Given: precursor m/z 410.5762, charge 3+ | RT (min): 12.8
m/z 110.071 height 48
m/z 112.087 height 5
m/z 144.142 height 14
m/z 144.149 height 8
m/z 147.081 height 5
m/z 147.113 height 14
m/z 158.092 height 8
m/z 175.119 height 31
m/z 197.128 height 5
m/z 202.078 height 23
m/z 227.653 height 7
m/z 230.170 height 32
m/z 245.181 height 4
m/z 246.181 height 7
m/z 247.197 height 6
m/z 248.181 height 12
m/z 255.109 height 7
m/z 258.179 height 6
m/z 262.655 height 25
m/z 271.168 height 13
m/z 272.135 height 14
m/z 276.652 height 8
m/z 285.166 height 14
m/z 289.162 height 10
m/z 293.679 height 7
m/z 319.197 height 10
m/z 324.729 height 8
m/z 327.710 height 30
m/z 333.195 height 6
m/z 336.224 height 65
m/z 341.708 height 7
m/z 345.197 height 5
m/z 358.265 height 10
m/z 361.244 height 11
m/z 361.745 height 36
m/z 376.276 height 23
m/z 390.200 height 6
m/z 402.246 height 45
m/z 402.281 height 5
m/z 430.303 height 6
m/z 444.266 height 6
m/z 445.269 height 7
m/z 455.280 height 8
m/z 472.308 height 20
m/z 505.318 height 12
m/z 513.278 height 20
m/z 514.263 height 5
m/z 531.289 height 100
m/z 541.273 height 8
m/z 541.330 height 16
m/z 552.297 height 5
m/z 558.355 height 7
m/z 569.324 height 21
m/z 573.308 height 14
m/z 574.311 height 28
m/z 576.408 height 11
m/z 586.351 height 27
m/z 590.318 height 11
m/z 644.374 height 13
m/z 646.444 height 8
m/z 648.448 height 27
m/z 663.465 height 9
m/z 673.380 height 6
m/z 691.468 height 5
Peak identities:
112.087 → imm. R-NH3
158.092 → y1-NH3
175.119 → y1
227.653 → b2-H2O 2+
230.170 → cleaved tag
272.135 → y2-NH3
285.166 → b3-NH3 2+
289.162 → y2
293.679 → b3 2+
341.708 → b4-NH3 2+
402.246 → y3
455.280 → b2-NH3
472.308 → b2
513.278 → y4-H2O
514.263 → y4-NH3
531.289 → y4
558.355 → a3
569.324 → b3-NH3
586.351 → b3
644.374 → y5
ID: K[TMT6plex]NNIELNR (confidence 85%); or [TMT6plex]-KNNIELNR (confidence 10%)
The site of the modification is ambiguous.
Molecular formula: C49[13C]4H93N16[15N]O16; Monoisotopic mass: 1228.7091 Da; Mass error: -1.9 ppm; Share of listed intensity explained: 40%; Cleavages seen: 6 of 7; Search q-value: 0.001

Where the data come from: The origin of the sample is Chryseobacterium sp. P567. Recorded for this sample: strain: WX1; material: cells; time: 24 h; medium: doxycycline degradation medium. Protein digestion was performed with trypsin. Tandem mass spectra were obtained on Orbitrap Exploris 480 by means of HCD fragmentation.